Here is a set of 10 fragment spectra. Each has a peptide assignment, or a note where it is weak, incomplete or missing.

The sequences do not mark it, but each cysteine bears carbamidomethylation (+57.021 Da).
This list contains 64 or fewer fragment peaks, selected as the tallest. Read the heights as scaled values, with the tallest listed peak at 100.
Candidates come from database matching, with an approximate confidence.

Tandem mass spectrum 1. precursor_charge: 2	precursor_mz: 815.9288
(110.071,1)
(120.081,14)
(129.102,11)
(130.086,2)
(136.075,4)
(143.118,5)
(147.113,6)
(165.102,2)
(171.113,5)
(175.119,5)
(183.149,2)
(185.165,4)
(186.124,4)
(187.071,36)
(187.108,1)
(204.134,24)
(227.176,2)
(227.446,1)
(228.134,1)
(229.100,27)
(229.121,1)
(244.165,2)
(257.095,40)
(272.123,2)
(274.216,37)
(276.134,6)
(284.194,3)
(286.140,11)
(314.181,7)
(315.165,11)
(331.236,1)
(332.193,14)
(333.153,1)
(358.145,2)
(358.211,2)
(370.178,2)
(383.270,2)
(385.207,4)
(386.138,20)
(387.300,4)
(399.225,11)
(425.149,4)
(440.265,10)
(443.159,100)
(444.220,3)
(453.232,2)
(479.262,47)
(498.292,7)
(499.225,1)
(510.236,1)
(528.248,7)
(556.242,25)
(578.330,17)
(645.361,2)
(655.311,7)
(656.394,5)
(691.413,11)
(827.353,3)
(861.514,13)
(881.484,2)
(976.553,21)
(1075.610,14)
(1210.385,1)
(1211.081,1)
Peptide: no peptide assigned

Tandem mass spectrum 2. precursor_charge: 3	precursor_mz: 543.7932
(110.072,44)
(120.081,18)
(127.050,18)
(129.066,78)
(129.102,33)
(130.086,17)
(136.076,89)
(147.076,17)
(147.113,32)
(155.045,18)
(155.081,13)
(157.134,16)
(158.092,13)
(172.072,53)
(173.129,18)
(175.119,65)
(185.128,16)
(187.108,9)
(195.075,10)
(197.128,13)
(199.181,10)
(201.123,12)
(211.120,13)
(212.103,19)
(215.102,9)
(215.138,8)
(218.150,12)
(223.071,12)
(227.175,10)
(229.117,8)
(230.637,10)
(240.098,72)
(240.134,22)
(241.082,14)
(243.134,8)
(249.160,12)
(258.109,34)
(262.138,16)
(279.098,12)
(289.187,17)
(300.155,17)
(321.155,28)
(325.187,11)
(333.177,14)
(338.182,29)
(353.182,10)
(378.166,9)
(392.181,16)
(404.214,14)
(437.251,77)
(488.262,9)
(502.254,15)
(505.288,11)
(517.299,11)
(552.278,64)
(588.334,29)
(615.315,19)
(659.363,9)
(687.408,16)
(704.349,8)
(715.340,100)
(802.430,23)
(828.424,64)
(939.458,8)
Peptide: unidentified

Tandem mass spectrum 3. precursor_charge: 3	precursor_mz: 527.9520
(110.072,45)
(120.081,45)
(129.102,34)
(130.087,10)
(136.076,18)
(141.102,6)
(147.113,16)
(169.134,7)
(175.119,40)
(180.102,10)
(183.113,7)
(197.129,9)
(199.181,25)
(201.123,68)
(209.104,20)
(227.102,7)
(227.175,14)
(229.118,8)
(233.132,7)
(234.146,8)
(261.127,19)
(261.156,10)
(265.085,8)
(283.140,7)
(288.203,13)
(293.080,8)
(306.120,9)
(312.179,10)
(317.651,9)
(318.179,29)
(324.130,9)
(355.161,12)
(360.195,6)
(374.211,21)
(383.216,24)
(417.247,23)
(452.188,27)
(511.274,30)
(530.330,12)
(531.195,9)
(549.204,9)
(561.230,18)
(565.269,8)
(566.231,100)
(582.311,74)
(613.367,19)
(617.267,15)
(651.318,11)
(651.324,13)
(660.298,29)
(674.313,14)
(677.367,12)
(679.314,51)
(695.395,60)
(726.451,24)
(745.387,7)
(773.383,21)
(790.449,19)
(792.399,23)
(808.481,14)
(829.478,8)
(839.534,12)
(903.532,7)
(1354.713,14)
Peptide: YMRDILVNKHHR
Probability: 0.55
Annotated peaks:
175.119 → y1+
312.179 → y2+
790.449 → y6+
903.532 → y7+
566.231 → b4+
679.314 → b5+
792.399 → b6+
549.204 → b4-NH3+
110.072 → imm H
136.076 → imm Y

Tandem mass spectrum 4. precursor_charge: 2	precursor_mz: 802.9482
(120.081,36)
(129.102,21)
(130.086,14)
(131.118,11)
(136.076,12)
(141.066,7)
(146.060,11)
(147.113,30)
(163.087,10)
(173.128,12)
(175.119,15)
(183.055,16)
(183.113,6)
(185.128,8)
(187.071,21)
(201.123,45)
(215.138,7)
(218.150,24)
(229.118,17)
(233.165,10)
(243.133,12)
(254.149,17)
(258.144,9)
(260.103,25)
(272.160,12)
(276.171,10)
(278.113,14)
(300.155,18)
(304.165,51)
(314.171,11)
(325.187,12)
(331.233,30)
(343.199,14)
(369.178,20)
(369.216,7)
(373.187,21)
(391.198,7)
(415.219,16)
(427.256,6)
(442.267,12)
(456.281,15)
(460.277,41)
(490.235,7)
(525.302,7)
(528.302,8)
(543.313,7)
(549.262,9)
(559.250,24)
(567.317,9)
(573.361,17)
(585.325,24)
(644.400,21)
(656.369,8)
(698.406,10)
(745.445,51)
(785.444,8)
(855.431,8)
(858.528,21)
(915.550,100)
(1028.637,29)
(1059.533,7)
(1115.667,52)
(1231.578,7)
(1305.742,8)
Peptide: LSGDVLLFKLEDGAK
Probability: 0.55
Annotated peaks:
147.113 → y1+
218.150 → y2+
201.123 → b2+
258.144 → b3+
585.325 → b6+
698.406 → b7+
129.102 → y1-H2O+
130.086 → y1-NH3+
183.113 → b2-H2O+
567.317 → b6-H2O+
173.128 → a2+
120.081 → imm F

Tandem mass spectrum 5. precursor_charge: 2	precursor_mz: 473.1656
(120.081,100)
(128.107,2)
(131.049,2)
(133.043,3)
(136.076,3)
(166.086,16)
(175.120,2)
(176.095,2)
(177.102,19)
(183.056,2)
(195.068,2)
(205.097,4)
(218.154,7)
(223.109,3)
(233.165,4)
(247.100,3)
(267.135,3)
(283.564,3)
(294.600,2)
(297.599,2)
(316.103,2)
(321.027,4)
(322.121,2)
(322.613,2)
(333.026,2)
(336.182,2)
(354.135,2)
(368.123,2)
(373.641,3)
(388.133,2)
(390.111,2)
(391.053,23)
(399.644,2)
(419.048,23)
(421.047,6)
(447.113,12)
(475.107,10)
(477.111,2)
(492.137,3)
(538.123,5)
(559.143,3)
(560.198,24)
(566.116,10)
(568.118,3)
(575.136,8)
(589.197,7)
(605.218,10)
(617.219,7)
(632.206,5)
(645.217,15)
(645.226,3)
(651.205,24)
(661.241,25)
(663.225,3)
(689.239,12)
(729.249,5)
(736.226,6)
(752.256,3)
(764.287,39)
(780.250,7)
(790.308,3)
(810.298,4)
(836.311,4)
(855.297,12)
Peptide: unidentified

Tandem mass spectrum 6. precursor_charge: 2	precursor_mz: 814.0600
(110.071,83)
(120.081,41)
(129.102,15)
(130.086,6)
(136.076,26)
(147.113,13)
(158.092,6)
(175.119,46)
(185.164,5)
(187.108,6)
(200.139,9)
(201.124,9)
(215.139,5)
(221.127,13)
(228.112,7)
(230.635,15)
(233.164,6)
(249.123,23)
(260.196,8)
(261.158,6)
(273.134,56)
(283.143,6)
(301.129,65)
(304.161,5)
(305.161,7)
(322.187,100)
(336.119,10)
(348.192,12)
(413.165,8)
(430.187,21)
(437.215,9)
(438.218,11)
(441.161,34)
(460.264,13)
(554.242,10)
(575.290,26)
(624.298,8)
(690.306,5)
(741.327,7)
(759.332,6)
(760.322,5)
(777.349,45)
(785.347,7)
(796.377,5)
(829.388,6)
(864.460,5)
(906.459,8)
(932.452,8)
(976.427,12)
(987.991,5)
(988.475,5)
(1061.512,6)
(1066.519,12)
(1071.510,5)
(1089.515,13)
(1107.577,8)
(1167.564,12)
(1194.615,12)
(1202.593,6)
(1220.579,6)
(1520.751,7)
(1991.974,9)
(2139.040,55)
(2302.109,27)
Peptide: unknown

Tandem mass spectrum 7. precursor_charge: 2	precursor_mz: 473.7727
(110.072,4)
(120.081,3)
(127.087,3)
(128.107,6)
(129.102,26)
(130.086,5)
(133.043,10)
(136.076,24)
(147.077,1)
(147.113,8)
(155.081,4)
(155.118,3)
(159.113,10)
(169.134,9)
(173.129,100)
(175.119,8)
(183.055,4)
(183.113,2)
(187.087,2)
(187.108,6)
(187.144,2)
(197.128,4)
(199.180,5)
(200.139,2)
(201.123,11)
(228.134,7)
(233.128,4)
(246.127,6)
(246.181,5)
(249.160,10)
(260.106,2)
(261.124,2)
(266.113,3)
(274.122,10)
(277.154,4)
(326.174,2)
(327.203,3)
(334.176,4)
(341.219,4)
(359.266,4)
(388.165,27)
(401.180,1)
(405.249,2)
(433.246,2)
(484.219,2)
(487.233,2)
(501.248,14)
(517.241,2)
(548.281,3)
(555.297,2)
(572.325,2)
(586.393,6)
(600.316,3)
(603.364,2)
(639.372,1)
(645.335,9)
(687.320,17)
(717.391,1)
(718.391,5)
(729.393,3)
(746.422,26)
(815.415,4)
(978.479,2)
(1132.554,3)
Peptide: TVCLNLVK
Probability: 0.85
Cleavages seen: 5 of 7
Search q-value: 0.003
Order not fixed by the main ion series: T1-V2, L4-N5
Annotated peaks:
147.113 → y1+
246.181 → y2+
359.266 → y3+
586.393 → y5+
746.422 → y6+
201.123 → b2+
129.102 → y1-H2O+
130.086 → y1-NH3+
729.393 → y6-NH3+
183.113 → b2-H2O+
173.129 → a2+
327.203 → int. NLV
341.219 → int. LNL
388.165 → int. CLN
487.233 → int. VCLN
501.248 → int. CLNL
133.043 → imm C(cam)

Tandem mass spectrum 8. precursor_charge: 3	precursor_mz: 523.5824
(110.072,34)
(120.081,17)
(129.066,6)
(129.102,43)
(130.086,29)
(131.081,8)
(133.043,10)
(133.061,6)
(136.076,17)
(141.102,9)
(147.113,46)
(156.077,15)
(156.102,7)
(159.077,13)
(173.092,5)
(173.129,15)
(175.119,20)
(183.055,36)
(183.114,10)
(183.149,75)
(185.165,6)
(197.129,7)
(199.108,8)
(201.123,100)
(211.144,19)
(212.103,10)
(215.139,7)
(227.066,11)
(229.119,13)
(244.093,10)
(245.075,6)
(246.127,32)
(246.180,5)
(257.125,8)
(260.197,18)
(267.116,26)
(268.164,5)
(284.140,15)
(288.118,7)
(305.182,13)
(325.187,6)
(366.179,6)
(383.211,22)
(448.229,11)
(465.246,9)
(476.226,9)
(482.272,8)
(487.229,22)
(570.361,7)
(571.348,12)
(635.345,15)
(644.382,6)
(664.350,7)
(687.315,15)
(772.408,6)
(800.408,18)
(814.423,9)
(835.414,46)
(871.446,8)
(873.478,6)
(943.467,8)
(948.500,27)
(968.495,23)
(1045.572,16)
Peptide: not identified

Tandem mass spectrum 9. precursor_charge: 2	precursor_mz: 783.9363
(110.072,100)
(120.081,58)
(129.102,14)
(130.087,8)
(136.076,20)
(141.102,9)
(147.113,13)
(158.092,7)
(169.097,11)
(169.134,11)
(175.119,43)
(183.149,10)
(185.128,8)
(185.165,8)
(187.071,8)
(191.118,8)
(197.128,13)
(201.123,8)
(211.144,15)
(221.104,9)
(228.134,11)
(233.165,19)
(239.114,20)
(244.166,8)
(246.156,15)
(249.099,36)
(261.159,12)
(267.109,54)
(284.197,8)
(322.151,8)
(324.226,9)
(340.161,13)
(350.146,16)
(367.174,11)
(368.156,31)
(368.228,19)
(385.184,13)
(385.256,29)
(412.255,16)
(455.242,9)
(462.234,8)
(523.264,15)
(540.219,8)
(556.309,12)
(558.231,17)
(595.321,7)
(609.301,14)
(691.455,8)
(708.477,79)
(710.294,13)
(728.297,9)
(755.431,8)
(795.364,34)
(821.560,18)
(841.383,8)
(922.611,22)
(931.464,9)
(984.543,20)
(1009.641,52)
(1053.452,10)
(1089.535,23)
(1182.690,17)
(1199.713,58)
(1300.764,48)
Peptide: none found

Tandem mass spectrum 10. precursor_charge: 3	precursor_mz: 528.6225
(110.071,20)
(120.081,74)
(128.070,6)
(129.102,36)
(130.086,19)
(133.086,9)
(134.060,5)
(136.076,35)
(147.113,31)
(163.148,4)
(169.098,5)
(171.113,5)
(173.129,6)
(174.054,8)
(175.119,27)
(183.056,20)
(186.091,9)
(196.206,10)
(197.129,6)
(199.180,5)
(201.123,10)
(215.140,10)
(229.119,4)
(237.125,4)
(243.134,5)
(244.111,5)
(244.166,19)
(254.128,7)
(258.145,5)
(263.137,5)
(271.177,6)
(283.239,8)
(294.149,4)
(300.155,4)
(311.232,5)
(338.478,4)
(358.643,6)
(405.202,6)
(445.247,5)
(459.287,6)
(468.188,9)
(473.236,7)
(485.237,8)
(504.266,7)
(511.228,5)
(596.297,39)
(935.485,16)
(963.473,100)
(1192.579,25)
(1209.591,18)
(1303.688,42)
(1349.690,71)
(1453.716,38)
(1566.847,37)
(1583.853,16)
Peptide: unassigned

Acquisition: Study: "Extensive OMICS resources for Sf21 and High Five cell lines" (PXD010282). The study's record names Spodoptera frugiperda and Trichoplusia ni. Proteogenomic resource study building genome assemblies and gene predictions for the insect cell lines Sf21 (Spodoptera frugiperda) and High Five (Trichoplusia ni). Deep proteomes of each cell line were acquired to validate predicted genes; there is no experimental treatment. Protease used: trypsin. Fragments with a clear isotope pattern were recalculated as singly charged ions.